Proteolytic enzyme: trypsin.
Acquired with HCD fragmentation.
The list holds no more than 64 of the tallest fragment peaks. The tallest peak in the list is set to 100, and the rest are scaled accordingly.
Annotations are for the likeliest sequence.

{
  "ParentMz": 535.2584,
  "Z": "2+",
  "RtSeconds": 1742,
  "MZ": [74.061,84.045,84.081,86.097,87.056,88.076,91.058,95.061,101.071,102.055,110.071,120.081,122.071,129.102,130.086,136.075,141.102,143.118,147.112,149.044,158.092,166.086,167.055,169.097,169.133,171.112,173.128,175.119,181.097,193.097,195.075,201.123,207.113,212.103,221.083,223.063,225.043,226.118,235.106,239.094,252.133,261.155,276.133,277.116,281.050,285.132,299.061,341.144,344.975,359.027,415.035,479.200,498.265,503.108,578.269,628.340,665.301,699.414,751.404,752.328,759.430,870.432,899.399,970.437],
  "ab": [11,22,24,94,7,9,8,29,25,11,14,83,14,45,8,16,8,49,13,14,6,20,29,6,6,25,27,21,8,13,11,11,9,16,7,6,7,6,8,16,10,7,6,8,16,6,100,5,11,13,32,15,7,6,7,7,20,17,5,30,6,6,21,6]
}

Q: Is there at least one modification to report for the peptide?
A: Yes, namely carbamidomethylation on C8.

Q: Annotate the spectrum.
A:
- 175.119: y1+
- 479.200: y4+
- 578.269: y5+
- 665.301: y6+
- 752.328: y7+
- 899.399: y8+
- 970.437: y9+
- 171.112: b2+
- 158.092: y1-NH3+
- 143.118: a2+
- 120.081: imm F

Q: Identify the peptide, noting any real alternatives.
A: VAFSSVSC(+57.02)GR (prob. 99%)